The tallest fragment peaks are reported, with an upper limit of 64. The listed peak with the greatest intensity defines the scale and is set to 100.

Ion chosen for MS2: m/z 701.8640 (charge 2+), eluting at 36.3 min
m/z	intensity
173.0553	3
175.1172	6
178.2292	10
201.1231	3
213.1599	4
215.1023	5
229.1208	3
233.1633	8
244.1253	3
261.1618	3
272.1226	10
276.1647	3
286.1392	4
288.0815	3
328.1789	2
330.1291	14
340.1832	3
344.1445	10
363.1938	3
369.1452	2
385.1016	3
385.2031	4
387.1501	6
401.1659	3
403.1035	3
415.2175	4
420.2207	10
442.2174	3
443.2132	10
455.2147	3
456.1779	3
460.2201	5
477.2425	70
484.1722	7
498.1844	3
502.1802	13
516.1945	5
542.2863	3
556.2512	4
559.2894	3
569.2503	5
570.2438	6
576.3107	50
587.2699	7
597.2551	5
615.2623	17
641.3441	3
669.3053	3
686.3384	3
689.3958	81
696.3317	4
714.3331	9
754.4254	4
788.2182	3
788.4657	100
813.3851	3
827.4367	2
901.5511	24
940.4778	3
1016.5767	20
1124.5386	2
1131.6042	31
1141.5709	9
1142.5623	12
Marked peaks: 175.1172 -> y1, 276.1647 -> y2, 363.1938 -> y3, 420.2207 -> y4, 477.2425 -> y5, 576.3107 -> y6, 689.3958 -> y7, 788.4657 -> y8, 901.5511 -> y9, 1016.5767 -> y10, 1131.6042 -> y11, 173.0553 -> b2, 272.1226 -> b3, 387.1501 -> b4, 502.1802 -> b5, 615.2623 -> b6, 714.3331 -> b7, 460.2201 -> y5-NH3, 559.2894 -> y6-NH3, 369.1452 -> b4-H2O, 484.1722 -> b5-H2O, 597.2551 -> b6-H2O, 696.3317 -> b7-H2O, 244.1253 -> a3, 587.2699 -> a6, 686.3384 -> a7, 201.1231 -> internal DI-CO, 213.1599 -> internal IV, 215.1023 -> internal DV, 229.1208 -> internal DI, 330.1291 -> internal DVD, 344.1445 -> internal DDI, 443.2132 -> internal VDDI
Best match: GDVDDIVLVGGSTR
Confidence in the match: secure, 99%
Mods: none; Monoisotopic mass: 1401.7100 Da; Precursor error: +2.5 ppm; Matched intensity: 81%; Bonds covered: 12 of 13; Neutral mass: 1401.713 Da; Stretches of unproven order: G1-D2

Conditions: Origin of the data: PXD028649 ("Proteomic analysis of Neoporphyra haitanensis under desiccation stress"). Sample source (organism): Pyropia haitanensis. Sample conditions: material: thalli; treatment: desiccation to 5% relative water content. Proteins were cut into peptides with trypsin. Fragmentation was carried out by HCD, with Orbitrap Fusion Lumos as the instrument.